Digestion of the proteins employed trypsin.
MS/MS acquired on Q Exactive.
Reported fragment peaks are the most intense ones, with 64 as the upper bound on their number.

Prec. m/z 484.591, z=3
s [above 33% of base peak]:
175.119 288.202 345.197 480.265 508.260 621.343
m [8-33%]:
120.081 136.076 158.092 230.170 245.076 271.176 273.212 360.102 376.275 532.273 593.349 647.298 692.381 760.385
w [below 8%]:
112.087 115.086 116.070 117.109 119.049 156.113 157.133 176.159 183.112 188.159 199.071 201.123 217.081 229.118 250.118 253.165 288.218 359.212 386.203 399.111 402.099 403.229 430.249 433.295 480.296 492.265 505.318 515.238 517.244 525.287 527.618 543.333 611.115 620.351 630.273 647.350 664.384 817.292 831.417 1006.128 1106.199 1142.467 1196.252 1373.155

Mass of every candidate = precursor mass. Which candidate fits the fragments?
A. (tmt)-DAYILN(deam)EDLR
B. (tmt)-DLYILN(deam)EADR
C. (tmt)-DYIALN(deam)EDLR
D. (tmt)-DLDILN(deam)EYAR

(tmt)-DYIALN(deam)EDLR, labeled C. Matches among the b and y ions: 8 for A, 4 for B, 11 for C and 2 for D.

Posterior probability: 95%
Ion assignments:
175.119	y1
288.202	y2
403.229	y3
532.273	y4
647.298	y5
760.385	y6
831.417	y7
345.197	b1
508.260	b2
621.343	b3
692.381	b4
158.092	y1-NH3
271.176	y2-NH3
386.203	y3-NH3
630.273	y5-NH3
480.265	a2
593.349	a3
664.384	a4
201.123	int(LN(deam)-CO)
217.081	int(N(deam)E-CO)
229.118	int(LN(deam))
245.076	int(N(deam)E)
360.102	int(N(deam)ED)
112.087	Imm-R-NH3
136.076	Imm-Y
230.170	tag ion